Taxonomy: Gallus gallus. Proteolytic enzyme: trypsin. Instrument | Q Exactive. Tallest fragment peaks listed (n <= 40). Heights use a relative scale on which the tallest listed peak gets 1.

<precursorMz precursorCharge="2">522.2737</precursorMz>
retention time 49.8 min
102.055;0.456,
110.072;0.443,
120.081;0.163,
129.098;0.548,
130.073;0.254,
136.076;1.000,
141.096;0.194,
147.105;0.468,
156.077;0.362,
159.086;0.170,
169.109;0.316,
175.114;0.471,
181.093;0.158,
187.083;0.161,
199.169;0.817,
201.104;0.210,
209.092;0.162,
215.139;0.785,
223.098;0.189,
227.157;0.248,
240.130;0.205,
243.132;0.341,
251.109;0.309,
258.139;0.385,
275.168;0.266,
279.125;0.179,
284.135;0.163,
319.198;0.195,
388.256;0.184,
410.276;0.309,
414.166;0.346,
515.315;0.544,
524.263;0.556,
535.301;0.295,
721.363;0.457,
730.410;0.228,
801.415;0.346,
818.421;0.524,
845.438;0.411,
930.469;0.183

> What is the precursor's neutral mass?
1042.533 Da [(m/z − 1.00728) × 2].

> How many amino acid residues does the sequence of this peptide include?
Number of residues: 8.

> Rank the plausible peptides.
LESYYIQK, 98%

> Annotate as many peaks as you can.
102.06 Imm-E, 136.08 Imm-Y, 215.14 a2+, 243.13 b2+, 275.17 y2+, 388.26 y3+, 414.17 int. SYY, 801.42 y6+, 930.47 y7+